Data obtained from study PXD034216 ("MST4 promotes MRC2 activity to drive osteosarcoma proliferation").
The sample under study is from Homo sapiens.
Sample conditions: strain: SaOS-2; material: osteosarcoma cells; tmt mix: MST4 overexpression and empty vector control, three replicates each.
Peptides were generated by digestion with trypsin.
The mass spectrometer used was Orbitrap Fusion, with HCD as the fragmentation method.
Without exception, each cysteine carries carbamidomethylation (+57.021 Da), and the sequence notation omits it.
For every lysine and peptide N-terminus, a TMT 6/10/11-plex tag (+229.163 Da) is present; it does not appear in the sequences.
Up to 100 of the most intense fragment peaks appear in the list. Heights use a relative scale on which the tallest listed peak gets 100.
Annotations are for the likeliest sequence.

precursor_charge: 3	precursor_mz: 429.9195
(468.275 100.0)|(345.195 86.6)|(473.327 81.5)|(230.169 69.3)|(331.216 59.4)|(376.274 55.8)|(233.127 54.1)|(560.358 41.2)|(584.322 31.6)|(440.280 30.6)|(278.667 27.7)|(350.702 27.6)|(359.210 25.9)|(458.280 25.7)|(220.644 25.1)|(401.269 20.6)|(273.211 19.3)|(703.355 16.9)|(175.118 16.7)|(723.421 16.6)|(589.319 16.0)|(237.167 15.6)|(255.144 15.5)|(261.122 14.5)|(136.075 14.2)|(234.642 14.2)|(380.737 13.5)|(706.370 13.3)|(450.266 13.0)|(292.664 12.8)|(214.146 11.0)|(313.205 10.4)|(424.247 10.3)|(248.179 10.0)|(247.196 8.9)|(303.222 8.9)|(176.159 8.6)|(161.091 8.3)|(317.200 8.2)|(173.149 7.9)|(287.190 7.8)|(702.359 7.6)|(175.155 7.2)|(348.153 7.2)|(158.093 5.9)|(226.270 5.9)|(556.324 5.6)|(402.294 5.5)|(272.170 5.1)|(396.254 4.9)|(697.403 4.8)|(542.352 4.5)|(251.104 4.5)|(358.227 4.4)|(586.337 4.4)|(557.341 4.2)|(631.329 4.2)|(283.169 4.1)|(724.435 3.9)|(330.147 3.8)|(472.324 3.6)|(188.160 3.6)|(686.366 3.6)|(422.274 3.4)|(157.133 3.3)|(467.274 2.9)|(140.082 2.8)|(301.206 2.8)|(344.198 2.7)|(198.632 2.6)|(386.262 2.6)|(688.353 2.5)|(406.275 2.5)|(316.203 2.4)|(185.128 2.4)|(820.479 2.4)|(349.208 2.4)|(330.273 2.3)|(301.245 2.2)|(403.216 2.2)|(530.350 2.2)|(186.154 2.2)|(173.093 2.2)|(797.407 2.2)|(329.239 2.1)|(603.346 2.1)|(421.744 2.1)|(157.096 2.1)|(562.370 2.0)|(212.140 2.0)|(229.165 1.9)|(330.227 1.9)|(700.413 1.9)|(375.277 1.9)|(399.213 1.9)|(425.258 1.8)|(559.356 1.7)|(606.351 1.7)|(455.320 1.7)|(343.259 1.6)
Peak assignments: 136.075 imm. Y, 230.169 cleaved tag, 234.642 b2^2+, 237.167 y2^2+, 272.170 y3-17^2+, 283.169 b3^2+, 303.222 a1, 330.147 internal PYS-18, 331.216 b1, 348.153 internal PYS, 376.274 y1, 399.213 b5-18^2+, 424.247 precursor-17^3+, 440.280 a2, 450.266 b2-18, 455.320 y2-18, 468.275 b2, 473.327 y2, 542.352 y3-18, 560.358 y3, 723.421 y4, 797.407 b5-18, 820.479 y5
Candidate: THPYSPK
Confidence in the match: 0.99
Other candidates: -
Precursor mass error: -1.7 ppm | Matched intensity: 44% | Backbone bonds with an ion: 6 of 6 | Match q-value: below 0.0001 | Measured neutral mass: 1286.737 Da | Stretches of unproven order: none